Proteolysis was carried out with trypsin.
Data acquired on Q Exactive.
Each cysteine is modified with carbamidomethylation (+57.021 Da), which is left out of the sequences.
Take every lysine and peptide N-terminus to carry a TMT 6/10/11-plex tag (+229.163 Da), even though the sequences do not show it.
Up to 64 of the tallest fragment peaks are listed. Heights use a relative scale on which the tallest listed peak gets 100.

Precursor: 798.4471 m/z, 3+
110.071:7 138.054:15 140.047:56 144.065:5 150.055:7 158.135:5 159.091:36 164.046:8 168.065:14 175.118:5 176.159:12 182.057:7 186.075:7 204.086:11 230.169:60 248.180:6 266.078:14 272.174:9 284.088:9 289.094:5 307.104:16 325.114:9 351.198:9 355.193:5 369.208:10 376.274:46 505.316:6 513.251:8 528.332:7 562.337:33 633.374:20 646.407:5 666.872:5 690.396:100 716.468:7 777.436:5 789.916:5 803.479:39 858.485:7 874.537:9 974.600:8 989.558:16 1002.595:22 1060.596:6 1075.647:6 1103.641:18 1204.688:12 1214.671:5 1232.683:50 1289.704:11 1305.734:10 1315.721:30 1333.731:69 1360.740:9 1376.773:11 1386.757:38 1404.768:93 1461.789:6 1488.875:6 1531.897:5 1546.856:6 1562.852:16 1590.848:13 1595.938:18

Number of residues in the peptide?
Its length is 16 residues.

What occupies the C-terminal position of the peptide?
Lysine, i.e. K.

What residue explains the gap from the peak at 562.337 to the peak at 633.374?
The separation is 71.037, consistent with alanine (A) at residue mass 71.037.

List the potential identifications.
- KESAQTETAWIGAGEK	0.99

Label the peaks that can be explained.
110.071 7 ?
138.054 15 ?
140.047 56 ?
144.065 5 ?
150.055 7 ?
158.135 5 ?
159.091 36 immonium W
164.046 8 ?
168.065 14 ?
175.118 5 ?
176.159 12 ?
182.057 7 ?
186.075 7 ?
204.086 11 ?
230.169 60 whole tag
248.180 6 ?
266.078 14 ?
272.174 9 ?
284.088 9 ?
289.094 5 ?
307.104 16 ?
325.114 9 ?
351.198 9 ?
355.193 5 ?
369.208 10 ?
376.274 46 y1
505.316 6 y2
513.251 8 ?
528.332 7 ?
562.337 33 y3
633.374 20 y4
646.407 5 ?
666.872 5 ?
690.396 100 y5
716.468 7 b2
777.436 5 ?
789.916 5 ?
803.479 39 y6
858.485 7 ?
874.537 9 b4
974.600 8 a5
989.558 16 y7
1002.595 22 b5
1060.596 6 y8
1075.647 6 a6
1103.641 18 b6
1204.688 12 a7
1214.671 5 b7-H2O
1232.683 50 b7
1289.704 11 ?
1305.734 10 a8
1315.721 30 b8-H2O
1333.731 69 b8
1360.740 9 ?
1376.773 11 a9
1386.757 38 b9-H2O
1404.768 93 b9
1461.789 6 ?
1488.875 6 ?
1531.897 5 ?
1546.856 6 ?
1562.852 16 a10
1590.848 13 b10
1595.938 18 ?

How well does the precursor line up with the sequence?
We calculate m/z 798.4475, so the error is -0.5 ppm.